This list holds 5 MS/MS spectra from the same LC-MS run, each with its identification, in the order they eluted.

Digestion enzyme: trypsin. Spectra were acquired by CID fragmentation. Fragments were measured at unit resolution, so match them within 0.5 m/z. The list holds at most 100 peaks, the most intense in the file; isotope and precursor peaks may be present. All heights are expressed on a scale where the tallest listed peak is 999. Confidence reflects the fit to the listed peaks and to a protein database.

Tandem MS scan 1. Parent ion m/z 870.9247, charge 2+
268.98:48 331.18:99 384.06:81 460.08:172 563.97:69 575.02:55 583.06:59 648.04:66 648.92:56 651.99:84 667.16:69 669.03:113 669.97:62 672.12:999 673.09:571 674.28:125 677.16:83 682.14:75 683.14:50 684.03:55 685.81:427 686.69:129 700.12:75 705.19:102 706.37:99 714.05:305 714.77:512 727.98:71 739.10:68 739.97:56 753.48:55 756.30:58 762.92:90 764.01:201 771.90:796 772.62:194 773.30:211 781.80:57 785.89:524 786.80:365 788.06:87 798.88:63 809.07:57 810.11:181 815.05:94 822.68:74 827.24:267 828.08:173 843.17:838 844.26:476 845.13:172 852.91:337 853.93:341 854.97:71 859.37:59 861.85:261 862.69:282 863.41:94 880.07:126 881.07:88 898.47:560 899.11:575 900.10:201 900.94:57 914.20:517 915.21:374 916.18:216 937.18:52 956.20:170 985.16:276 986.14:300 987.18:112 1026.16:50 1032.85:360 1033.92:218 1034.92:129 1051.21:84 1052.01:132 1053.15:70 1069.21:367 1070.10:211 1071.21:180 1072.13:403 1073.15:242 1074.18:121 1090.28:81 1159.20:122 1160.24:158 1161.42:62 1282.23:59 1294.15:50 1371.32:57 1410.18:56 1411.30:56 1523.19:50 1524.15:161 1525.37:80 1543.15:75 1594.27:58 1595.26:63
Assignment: VVDGPNSSAAGNPDEIAK - 0.99
Calculated mass: 1739.8326 Da | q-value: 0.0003
Labelled peaks:
| m/z | ion |
|---|---|
| 331.18 | y3 |
| 460.08 | y4 |
| 575.02 | y5 |
| 672.12 | y6 |
| 843.17 | y8 |
| 914.20 | y9 |
| 985.16 | y10 |
| 1072.13 | y11 |
| 1159.20 | y12 |
| 685.81 | y14 2+ |
| 714.77 | y15 2+ |
| 771.90 | y16 2+ |
| 669.03 | b7 |
| 756.30 | b8 |
| 827.24 | b9 |
| 1069.21 | b12 |
| 563.97 | b6-H2O |
| 651.99 | b7-NH3 |
| 739.10 | b8-NH3 |
| 809.07 | b9-H2O |
| 810.11 | b9-NH3 |
| 880.07 | b10-H2O |
| 937.18 | b11-H2O |
| 1051.21 | b12-H2O |
| 861.85 | prec-H2O 2+ |
| 669.97 | b7 isotope |
| 673.09 | y6 isotope |
| 828.08 | b9 isotope |
| 844.26 | y8 isotope |
| 881.07 | b10-H2O isotope |
| 915.21 | y9 isotope |
| 1070.10 | b12 isotope |
| 1073.15 | y11 isotope |

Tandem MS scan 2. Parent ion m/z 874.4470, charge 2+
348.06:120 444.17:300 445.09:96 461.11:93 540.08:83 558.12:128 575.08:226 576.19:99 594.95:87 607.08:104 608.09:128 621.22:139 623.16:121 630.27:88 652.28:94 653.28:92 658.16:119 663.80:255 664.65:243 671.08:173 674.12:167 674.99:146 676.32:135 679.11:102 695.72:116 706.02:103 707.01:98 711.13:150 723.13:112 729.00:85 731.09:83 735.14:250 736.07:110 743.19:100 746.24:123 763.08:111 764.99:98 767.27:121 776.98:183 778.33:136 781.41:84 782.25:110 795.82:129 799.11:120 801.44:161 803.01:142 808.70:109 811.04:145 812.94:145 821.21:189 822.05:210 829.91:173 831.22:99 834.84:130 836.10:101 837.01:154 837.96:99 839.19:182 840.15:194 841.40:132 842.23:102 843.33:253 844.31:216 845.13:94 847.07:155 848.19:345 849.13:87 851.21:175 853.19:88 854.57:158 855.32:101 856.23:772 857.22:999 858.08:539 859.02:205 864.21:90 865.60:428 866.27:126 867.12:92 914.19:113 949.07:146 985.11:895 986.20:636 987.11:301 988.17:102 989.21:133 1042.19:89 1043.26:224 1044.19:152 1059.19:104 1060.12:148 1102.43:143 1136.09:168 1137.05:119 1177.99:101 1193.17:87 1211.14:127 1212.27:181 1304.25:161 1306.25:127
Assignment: KNIESVQGADVYPAEK - 0.98
Calculated mass: 1746.8788 Da | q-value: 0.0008
Labelled peaks:
| m/z | ion |
|---|---|
| 444.17 | y4 |
| 607.08 | y5 |
| 706.02 | y6 |
| 821.21 | y7 |
| 671.08 | b6 |
| 799.11 | b7 |
| 856.23 | b8 |
| 782.25 | b7-NH3 |
| 865.60 | prec-H2O 2+ |
| 445.09 | y4 isotope |

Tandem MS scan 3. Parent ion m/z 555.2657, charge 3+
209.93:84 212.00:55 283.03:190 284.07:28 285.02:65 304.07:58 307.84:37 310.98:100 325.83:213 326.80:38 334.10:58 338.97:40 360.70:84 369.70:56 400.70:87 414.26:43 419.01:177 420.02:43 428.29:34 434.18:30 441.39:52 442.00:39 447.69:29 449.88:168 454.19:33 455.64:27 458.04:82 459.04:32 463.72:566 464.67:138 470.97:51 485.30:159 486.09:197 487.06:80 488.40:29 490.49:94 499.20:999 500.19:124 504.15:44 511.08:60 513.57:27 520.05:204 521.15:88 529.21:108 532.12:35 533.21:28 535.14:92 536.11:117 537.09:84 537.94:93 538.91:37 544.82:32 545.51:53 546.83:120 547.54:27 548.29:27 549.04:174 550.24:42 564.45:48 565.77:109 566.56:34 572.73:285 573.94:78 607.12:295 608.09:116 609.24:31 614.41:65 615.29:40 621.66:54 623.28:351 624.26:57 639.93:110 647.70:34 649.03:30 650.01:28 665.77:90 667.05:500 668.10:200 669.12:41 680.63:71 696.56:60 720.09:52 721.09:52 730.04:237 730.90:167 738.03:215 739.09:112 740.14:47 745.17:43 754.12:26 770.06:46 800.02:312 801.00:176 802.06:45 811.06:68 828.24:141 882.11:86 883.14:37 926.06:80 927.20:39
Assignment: GAHQGGVYGVAFTDER - 0.98
Calculated mass: 1662.7750 Da | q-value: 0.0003
Labelled peaks:
| m/z | ion |
|---|---|
| 419.01 | y3 |
| 209.93 | y3 2+ |
| 520.05 | y4 |
| 667.05 | y5 |
| 529.21 | y9 2+ |
| 463.72 | b10 2+ |
| 499.20 | b11 2+ |
| 572.73 | b12 2+ |
| 623.28 | b13 2+ |
| 680.63 | b14 2+ |
| 745.17 | b15 2+ |
| 607.12 | b7 or y11 2+ |
| 420.02 | y3 isotope |
| 521.15 | y4 isotope |
| 668.10 | y5 isotope |

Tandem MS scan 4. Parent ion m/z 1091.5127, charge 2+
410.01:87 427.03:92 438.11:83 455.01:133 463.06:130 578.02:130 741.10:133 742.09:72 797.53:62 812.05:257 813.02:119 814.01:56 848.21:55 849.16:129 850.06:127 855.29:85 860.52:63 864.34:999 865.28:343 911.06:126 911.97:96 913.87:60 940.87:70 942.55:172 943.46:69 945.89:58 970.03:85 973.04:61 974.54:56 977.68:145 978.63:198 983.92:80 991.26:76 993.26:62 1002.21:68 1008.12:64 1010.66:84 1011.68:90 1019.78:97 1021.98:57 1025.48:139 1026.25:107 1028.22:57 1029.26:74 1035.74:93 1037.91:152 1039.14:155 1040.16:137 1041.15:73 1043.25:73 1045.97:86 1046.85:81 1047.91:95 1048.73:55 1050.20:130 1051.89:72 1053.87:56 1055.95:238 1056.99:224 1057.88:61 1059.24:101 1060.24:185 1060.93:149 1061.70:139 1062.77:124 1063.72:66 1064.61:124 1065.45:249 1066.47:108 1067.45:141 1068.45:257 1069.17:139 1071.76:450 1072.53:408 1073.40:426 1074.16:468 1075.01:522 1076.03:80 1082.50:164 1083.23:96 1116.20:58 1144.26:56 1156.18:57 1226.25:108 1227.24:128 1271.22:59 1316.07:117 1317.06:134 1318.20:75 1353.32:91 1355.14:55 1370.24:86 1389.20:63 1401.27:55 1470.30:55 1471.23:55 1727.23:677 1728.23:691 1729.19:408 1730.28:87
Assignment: QVAGVPENAGGYQVAYDSGSGR - 0.99
Calculated mass: 2181.0087 Da | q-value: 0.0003
Labelled peaks:
| m/z | ion |
|---|---|
| 463.06 | y5 |
| 578.02 | y6 |
| 741.10 | y7 |
| 812.05 | y8 |
| 911.06 | y9 |
| 1039.14 | y10 |
| 864.34 | y17 2+ |
| 913.87 | y18 2+ |
| 942.55 | y19 2+ |
| 977.68 | y20 2+ |
| 455.01 | b5 |
| 1271.22 | b13 |
| 438.11 | b5-NH3 |
| 848.21 | b9-H2O |
| 849.16 | b9-NH3 |
| 1353.32 | b14-NH3 |
| 427.03 | a5 |
| 1082.50 | prec-H2O 2+ |
| 742.09 | y7 isotope |
| 813.02 | y8 isotope |

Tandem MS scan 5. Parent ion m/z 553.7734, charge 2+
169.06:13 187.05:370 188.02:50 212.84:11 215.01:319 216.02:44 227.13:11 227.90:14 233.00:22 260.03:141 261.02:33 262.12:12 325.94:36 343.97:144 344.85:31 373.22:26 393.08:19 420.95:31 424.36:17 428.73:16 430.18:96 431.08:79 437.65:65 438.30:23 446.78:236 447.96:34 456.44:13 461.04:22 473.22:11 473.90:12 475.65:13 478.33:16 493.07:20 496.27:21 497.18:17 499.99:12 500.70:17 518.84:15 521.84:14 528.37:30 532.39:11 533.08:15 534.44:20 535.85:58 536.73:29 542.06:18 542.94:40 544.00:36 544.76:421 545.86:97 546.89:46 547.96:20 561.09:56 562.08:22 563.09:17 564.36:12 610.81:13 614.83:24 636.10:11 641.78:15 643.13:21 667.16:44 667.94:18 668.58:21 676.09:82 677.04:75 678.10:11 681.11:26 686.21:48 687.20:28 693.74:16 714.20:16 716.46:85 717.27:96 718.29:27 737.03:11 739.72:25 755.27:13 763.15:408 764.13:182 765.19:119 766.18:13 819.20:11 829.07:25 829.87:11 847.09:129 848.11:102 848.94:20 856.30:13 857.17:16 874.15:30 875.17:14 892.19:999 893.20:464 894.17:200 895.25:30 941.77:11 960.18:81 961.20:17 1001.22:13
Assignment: DVESDMGILK - 0.99
Calculated mass: 1105.5325 Da | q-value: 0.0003
Labelled peaks:
| m/z | ion |
|---|---|
| 260.03 | y2 |
| 430.18 | y4 |
| 561.09 | y5 |
| 676.09 | y6 |
| 763.15 | y7 |
| 892.19 | y8 |
| 446.78 | y8 2+ |
| 215.01 | b2 |
| 343.97 | b3 |
| 677.04 | b6 |
| 847.09 | b8 |
| 960.18 | b9 |
| 874.15 | y8-H2O |
| 325.94 | b3-H2O |
| 829.07 | b8-H2O |
| 187.05 | a2 |
| 544.76 | prec-H2O 2+ |
| 562.08 | y5 isotope |
| 678.10 | b6 isotope |
| 764.13 | y7 isotope |
| 893.20 | y8 isotope |
| 961.20 | b9 isotope |